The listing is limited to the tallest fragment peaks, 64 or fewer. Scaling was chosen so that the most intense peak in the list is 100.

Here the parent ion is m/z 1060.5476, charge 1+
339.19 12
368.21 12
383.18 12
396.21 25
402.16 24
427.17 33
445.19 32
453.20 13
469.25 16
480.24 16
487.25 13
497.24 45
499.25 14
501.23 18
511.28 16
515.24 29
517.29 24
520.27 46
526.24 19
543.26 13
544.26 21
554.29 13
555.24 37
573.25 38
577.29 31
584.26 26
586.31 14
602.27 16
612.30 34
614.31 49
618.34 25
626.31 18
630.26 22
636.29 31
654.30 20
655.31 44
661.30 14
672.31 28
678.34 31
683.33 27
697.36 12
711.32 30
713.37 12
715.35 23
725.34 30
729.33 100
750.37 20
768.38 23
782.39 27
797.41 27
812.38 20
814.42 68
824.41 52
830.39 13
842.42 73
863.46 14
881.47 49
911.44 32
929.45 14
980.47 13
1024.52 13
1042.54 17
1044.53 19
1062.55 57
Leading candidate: VEVDTQGLSL
Est. probability: 99%
Competing matches: none
Mods: none | Molecular formula: C45H77N11O18 | Precursor error: -4.2 ppm | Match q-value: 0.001 | Observed mass: 1059.540 Da | Residues the ladder does not order: V1-D4
Peak identities: 402.16: internal DTQG, 445.19: internal EVDT, 517.29: y5, 526.24: b5-H2O, 544.26: b5, 618.34: y6, 654.30: b6-H2O, 672.31: b6, 711.32: b7-H2O, 715.35: y7-H2O, 729.33: b7, 814.42: y8-H2O, 824.41: b8-H2O, 842.42: b8, 911.44: b9-H2O, 929.45: b9, 1042.54: prec-H2O

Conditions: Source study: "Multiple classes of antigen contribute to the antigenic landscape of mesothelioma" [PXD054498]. This one is from Homo sapiens. Take into account that no protease digestion was applied to these peptides. Instrument used: Bruker Daltonics timsTOF series.